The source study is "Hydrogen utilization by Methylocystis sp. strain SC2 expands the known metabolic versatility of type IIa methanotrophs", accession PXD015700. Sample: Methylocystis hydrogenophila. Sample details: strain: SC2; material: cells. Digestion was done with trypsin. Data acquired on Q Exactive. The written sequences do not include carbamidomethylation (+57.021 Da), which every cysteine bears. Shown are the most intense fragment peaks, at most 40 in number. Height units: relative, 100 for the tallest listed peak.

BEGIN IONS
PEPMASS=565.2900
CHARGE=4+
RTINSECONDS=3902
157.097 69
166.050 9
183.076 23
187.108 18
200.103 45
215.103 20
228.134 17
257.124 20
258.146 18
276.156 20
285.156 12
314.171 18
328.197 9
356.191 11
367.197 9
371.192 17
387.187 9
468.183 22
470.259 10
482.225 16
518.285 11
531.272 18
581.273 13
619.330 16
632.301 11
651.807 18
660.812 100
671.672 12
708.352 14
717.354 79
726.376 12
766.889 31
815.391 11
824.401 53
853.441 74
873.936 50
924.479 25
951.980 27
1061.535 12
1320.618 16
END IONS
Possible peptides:
* GVAQGVVDVLGSDHAPHTLEEK 99%
Modifications: none | Calculated mass: 2257.1339 Da | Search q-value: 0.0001 | Neutral mass: 2257.131 Da
Explained peaks:
y2 +EK 276.16
y4 +LE 518.29
y5 +T 619.33
y7 +PH 853.44
y8 +A 924.48
y9 +H 1061.54
y9++ 531.27
y11++ +SD 632.30
y12 +G 1320.62
y12++ 660.81
y13++ +L 717.35
y14++ +V 766.89
y15++ +D 824.40
y16++ +V 873.94
y18++ +GV 951.98
b2 +GV 157.10
b3 +A 228.13
b4 +Q 356.19
b8 726.38
y2-H2O 258.15
y3-H2O 387.19
y12-H2O++ 651.81
y13-H2O++ 708.35
y15-H2O++ 815.39
a4 328.20
int. VD-CO 187.11
int. AQ 200.10
int. VD 215.10
int. AQG 257.12
int. QGV 285.16
int. VVD 314.17
int. GVVD 371.19